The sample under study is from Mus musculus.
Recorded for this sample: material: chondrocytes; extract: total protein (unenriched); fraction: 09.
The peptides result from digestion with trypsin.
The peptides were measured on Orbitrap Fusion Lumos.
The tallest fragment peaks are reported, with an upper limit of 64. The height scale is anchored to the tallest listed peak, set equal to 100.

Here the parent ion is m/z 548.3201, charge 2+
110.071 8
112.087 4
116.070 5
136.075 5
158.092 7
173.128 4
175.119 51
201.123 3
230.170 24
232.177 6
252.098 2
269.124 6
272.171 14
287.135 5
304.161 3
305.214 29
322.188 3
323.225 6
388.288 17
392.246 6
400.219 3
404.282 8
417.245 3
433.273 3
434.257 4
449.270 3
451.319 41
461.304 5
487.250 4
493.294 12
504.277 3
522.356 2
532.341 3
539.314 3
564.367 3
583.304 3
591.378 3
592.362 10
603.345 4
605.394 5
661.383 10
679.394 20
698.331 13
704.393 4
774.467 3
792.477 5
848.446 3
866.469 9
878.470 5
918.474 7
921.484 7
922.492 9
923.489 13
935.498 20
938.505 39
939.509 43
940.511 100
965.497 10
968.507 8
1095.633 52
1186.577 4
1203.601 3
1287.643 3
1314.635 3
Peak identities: 1095.63: prec; 175.12: y1; 305.21: intact tag; 679.39: b4; 493.29: b2; 661.38: b4-H2O; 592.36: b3; 158.09: y1-NH3; 392.25: b1; 792.48: b5; 287.14: y2-NH3; 487.25: y4-NH3; 112.09: imm(R-NH3); 704.39: y6; 603.35: y5; 304.16: y2; 504.28: y4; 417.25: y3; 774.47: b5-H2O; 564.37: a3; 400.22: y3-NH3; 539.31: prec-H2O++
Proposed sequence: [+304.2071]-STVSLER (0.99)
Mass error: +0.0 ppm
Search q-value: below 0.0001
Protein: Prostaglandin F2 receptor negative regulator (Ptgfrn, Q9WV91)
Location: 764-770
Residues the ladder does not order: none